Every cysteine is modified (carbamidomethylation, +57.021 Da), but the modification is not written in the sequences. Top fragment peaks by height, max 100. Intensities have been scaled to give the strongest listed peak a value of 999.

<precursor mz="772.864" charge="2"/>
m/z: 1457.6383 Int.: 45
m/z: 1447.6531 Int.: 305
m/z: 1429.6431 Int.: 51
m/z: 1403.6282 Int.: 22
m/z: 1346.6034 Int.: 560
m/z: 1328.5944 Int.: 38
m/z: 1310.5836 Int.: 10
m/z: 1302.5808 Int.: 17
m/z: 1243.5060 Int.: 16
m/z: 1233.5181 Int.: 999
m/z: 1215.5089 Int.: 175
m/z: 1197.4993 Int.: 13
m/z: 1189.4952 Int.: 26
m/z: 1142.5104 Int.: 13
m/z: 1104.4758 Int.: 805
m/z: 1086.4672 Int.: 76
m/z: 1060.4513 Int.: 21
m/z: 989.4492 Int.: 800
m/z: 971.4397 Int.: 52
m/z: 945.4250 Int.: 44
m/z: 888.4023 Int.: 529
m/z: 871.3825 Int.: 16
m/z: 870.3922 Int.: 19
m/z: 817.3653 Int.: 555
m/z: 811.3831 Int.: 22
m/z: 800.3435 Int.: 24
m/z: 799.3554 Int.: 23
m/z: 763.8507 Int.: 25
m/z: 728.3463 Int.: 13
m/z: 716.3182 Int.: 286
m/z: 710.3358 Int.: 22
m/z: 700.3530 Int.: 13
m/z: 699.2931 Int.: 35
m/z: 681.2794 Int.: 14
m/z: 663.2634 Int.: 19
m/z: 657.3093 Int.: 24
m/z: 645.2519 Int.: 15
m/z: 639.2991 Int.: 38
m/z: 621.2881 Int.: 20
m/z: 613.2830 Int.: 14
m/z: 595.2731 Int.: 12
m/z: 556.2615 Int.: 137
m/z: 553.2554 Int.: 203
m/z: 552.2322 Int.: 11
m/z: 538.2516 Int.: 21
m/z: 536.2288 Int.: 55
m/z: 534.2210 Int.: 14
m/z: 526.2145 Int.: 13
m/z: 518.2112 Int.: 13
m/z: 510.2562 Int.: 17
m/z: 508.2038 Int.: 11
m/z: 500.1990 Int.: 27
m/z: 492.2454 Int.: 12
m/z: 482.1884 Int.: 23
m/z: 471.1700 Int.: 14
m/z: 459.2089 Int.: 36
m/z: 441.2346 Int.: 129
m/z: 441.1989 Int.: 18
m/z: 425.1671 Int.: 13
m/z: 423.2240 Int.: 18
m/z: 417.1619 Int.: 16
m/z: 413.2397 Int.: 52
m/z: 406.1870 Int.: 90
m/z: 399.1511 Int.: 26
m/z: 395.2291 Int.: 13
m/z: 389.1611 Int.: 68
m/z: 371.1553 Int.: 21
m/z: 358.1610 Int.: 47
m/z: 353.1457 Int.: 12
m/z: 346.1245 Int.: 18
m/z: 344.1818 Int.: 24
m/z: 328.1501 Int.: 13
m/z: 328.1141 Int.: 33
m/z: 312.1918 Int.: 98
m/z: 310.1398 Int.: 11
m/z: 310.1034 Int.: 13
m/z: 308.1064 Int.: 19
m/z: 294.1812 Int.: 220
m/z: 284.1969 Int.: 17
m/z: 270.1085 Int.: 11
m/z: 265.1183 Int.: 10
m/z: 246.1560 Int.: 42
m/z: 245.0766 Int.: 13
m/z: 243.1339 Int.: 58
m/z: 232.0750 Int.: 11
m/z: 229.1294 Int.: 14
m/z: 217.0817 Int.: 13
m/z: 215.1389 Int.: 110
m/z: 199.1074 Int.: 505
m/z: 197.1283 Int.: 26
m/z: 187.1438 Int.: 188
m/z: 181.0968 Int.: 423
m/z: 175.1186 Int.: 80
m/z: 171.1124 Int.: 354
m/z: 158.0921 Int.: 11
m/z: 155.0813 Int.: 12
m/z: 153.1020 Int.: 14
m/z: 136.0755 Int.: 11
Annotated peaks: y1 +R at 175.1186, y2 +A at 246.1560, y3 +C at 406.1870, y4 +F at 553.2554, y5 +Y at 716.3182, y6 +T at 817.3653, y7 +A at 888.4023, y8 +T at 989.4492, y9 +D at 1104.4758, y10 +E at 1233.5181, b3 +LPT at 312.1918, b4 +E at 441.2346, b5 +D at 556.2615, b6 +T at 657.3093, b7 +A at 728.3463, y1-NH3 at 158.0921, y2-NH3 at 229.1294, y3-NH3 at 389.1611, y4-NH3 at 536.2288, y5-NH3 at 699.2931, y6-H2O at 799.3554, y6-NH3 at 800.3435, y7-H2O at 870.3922, y7-NH3 at 871.3825, y8-H2O at 971.4397, y9-H2O at 1086.4672, y10-H2O at 1215.5089, b3-H2O at 294.1812, b4-H2O at 423.2240, b5-H2O at 538.2516, b6-H2O at 639.2991, b7-H2O at 710.3358, b8-H2O at 811.3831, a3 at 284.1969, a4 at 413.2397, a7 at 700.3530, prec-H2O++ at 763.8507, internal PT-CO at 171.1124, internal PT-H2O at 181.0968, internal PT at 199.1074, internal DT at 217.0817, internal CA at 232.0750, internal ED at 245.0766, internal TY at 265.1183, internal FC at 308.1064, internal PTE-H2O at 310.1398, internal TED-H2O at 328.1141, internal PTE at 328.1501, internal TED at 346.1245, internal EDTA at 417.1619, internal YFC at 471.1700, immonium Y at 136.0755
Interpretation: LPTEDTATYFCAR (favoured, 80%); alternatively PLTEDTATYFCAR (outside chance, 5%)
The order of two neighbouring residues is in doubt.
Measured neutral mass: 1543.713 Da

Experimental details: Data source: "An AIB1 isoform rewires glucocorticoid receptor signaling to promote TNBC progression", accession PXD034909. Source organism: Homo sapiens. Digestion was done with trypsin. Instrument used: Orbitrap Fusion Lumos. Fragmentation used: HCD.